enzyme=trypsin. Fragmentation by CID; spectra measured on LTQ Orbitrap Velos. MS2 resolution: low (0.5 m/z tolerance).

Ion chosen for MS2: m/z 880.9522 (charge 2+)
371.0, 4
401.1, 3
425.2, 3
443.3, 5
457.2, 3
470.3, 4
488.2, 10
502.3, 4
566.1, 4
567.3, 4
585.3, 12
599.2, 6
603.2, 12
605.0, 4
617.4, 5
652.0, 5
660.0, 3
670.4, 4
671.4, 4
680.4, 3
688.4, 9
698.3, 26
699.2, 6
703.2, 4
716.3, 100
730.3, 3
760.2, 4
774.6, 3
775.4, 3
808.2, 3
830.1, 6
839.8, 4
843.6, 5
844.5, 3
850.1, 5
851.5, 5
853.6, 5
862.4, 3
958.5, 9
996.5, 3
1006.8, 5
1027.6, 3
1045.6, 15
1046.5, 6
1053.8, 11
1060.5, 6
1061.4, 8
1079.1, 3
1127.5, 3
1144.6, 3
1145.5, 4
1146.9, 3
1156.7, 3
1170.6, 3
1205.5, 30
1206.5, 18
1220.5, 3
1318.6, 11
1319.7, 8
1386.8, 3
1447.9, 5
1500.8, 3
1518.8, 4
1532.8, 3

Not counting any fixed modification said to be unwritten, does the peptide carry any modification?
Yes. Reportable: carbamidomethylation on C6.

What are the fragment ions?
b4-H2O 425.2, b4 443.3, y4-H2O 470.3, y4 488.2, y10²⁺ 603.2, y5 617.4, a6 688.4, b6-H2O 698.3, b6-H2O isotope 699.2, b6 716.3, y6 730.3, y7 843.6, y7 isotope 844.5, y8 958.5, y9-H2O 1027.6, y9 1045.6, y9 isotope 1046.5, b10 1144.6, y10 1205.5, y10 isotope 1206.5, y11 1318.6, y11 isotope 1319.7, y13 1518.8

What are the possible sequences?
ELAEIC(+57.02)SDILELLDK
Match probability: 99%

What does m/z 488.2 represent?
m/z 488.2 = y4; the last 4 residues (LLDK), charge 1+.

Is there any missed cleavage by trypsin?
None.